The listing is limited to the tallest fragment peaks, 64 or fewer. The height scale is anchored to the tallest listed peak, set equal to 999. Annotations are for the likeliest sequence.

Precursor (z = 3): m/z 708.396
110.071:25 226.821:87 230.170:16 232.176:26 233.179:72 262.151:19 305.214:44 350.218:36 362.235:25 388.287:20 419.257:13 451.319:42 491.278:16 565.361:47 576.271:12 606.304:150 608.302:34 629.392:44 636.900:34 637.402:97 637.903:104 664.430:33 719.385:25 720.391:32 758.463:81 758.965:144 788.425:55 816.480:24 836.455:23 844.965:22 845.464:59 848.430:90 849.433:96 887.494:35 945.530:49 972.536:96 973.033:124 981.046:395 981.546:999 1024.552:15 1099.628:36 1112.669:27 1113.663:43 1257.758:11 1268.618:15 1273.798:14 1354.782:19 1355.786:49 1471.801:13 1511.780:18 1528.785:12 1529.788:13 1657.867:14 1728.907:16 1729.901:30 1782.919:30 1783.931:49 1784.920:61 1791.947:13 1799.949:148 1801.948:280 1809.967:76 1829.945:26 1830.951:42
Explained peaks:
| m/z | ion |
|---|---|
| 262.151 | y2 |
| 576.271 | y5 |
| 788.425 | y7 |
| 887.494 | y8 |
| 1024.552 | y9 |
| 1268.618 | y11 |
| 362.235 | b1 |
| 419.257 | b2 |
| 629.392 | b4 |
| 1099.628 | b8 |
| 110.071 | immonium H |
| 305.214 | cleaved tag |
Plausible peptides:
* [TMTpro]-GGPILLDEHVVIQGESR, probability 90%
Molecular formula: C87[13C]7H156N24[15N]2O29
Calculated monoisotopic mass: 2122.1707 Da
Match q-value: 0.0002
Probable second peptide in the scan: [TMTpro]-GEDIEPLRLEVNK[TMTpro], charge 3, m/z 707.41; its peaks: y1 451.319, b2 491.278, y2 565.361, b3 606.304, y3 664.430, b4 719.385, b5 848.430

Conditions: Proteins were subjected to digestion with trypsin. These spectra were measured on Orbitrap Fusion Lumos.